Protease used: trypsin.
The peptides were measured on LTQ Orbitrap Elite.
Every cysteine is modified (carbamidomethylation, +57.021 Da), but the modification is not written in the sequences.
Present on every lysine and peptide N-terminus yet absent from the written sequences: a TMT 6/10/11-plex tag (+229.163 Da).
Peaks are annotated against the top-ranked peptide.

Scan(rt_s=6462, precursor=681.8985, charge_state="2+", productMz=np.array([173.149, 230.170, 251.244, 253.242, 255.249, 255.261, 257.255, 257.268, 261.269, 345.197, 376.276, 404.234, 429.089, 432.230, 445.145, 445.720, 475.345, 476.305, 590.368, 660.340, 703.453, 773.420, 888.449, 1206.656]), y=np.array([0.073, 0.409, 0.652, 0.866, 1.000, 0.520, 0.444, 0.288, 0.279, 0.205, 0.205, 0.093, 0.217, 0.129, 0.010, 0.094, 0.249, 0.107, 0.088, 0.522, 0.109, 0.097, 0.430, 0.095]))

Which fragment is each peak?
376.28 [y1+], 475.35 [y2+], 590.37 [y3+], 703.45 [y4+], 345.20 [b1+], 432.23 [b2+], 660.34 [b4+], 773.42 [b5+], 888.45 [b6+], 404.23 [a2+], 230.17 [cleaved tag]

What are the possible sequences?
DSLDIDVK, 0.99